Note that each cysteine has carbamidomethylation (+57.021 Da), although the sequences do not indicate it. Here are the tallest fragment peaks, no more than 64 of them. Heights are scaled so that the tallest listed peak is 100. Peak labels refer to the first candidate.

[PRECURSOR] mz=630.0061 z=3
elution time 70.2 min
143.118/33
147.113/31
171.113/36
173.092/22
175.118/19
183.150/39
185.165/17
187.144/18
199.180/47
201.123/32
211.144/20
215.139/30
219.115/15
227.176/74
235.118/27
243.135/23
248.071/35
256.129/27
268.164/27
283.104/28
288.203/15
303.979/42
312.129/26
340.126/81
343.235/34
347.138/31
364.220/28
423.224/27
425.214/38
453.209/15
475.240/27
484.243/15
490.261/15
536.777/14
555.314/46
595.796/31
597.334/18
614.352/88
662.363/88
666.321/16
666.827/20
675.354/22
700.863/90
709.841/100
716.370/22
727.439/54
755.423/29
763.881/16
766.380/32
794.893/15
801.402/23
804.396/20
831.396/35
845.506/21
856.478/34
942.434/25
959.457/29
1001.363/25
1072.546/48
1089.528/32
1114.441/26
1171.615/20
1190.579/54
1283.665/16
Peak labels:
m/z 143.12: a2
m/z 147.11: y1
m/z 171.11: b2
m/z 343.24: y3
m/z 555.31: y5
m/z 755.42: y7
m/z 801.40: y15-17(2+)
m/z 856.48: y8
m/z 1283.67: y12
Top hit: VAVPHTPGLCTSLPDPVK
ID confidence: probable
PTMs: only the fixed ones | Elemental formula: C84H138N22O25S | Monoisotopic mass: 1886.9924 Da | Mass error: +2.1 ppm | Cleavages seen: 7 of 17 | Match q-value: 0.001 | Protein: Endosome-lysosome associated apoptosis and autophagy regulator 1 (ELAPOR1, A0AAA9SZ40) | Observed mass: 1886.996 Da | Order not shown by the fragments: V1-A2, V3-T6, P7-C10, S12-L13, P14-D15, P16-V17
Looks chimeric with: EGGGGISCVLQDGHVFEK/3 at m/z 630.30, with y3 423.22, y6 716.37, y7 831.40, y8 959.46, y9 1072.55, y10 1171.62

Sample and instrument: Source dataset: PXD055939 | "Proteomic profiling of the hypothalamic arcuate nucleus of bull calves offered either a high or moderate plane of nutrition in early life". Species sampled: Bos taurus. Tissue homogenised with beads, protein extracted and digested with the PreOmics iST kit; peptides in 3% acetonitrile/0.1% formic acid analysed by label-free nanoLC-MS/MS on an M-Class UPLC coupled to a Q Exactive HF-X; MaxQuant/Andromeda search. Sample details: material: hypothalamic arcuate nucleus. Cleaved with trypsin. Ions fragmented via HCD.